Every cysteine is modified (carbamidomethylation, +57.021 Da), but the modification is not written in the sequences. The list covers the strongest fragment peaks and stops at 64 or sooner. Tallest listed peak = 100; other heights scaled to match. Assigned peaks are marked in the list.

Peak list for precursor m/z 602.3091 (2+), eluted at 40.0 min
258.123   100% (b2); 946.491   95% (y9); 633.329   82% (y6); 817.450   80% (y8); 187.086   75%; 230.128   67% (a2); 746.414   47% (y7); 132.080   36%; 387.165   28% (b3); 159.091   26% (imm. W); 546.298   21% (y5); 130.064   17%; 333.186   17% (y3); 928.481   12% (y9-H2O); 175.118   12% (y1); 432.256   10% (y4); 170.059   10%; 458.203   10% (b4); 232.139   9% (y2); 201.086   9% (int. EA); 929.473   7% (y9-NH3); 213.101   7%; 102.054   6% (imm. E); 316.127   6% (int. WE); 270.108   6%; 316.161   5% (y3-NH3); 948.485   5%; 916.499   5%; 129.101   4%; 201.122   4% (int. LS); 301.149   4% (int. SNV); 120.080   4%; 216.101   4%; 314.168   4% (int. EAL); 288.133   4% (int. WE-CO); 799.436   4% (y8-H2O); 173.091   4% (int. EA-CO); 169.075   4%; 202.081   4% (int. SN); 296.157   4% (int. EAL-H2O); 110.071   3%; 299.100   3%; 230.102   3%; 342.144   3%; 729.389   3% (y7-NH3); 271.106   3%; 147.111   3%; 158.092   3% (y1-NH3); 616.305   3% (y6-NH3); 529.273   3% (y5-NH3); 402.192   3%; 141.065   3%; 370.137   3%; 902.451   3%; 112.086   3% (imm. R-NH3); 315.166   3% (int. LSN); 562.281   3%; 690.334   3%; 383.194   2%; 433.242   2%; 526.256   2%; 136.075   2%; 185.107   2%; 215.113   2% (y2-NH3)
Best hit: AWEALSNVTGR (confidence 99%)
Modified residues: none
Elemental formula: C52H82N16O17
Precursor mass error: -0.6 ppm
Share of listed intensity explained: 76%
Bonds covered: 9 of 10
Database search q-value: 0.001
Precursor neutral mass: 1202.604 Da

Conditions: Proteins were proteolysed with trypsin. Mass spectrometer used: Q Exactive HF-X.